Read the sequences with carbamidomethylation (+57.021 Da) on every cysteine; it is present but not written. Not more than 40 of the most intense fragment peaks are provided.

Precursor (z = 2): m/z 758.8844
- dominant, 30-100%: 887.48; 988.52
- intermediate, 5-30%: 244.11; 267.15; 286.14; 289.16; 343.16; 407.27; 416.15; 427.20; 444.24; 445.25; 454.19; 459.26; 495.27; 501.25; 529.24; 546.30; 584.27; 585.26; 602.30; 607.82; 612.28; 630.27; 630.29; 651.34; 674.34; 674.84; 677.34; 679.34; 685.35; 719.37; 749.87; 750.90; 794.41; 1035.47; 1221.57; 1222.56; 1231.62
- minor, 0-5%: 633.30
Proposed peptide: DGLGWTPLMSAVNR
Certainty: 0.99
PTMs: none
Precursor mass error: +2.5 ppm
Intensity explained: 64%
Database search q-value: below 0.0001
Identified fragments:
m/z 244.11: internal GW
m/z 286.14: b3
m/z 289.16: y2
m/z 343.16: b4
m/z 444.24: y8^2
m/z 459.26: y4
m/z 501.25: a5
m/z 529.24: b5
m/z 546.30: y5
m/z 602.30: a6
m/z 612.28: b6-H2O
m/z 630.29: b6
m/z 677.34: y6
m/z 749.87: parent-H2O^2
m/z 887.48: y8
m/z 988.52: y9
m/z 1231.62: y11

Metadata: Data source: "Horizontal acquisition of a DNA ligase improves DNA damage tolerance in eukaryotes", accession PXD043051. Derived from Adineta vaga. Digestion was done with trypsin. Data were collected on timsTOF Pro.